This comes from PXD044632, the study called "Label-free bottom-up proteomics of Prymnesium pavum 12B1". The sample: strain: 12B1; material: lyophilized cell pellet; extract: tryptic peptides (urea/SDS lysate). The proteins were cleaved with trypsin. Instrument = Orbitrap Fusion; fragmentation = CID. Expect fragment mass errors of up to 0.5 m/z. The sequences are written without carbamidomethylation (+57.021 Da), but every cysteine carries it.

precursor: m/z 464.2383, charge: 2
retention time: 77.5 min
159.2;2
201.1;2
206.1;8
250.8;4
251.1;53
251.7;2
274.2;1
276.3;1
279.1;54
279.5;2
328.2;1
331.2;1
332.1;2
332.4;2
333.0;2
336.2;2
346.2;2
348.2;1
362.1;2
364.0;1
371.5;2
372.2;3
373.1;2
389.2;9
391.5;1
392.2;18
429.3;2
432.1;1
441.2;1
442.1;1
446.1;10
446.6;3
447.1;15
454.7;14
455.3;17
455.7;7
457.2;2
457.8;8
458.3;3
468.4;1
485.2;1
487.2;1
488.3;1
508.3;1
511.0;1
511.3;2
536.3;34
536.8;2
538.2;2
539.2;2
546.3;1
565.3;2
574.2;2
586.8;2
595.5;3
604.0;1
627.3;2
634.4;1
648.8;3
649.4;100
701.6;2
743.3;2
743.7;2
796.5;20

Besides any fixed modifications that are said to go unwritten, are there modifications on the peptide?
None.

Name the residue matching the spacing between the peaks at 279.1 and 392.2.
Gap 113.1: leucine or isoleucine (L/I), residue mass 113.1.

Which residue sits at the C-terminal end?
K = lysine.

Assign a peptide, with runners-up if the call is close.
* MFIFGGQK [confident, 99%]

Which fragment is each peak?
y6 at 649.4, b2 at 279.1, a2 at 251.1, y5 at 536.3, y7 at 796.5, b3 at 392.2, p-18(2+) at 455.3, y4 at 389.2, y4-17 at 372.2

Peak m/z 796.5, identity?
Peak at m/z 796.5, assigned y7: the last 7 residues (FIFGGQK), charge 1+.

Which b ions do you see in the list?
b2 and b3.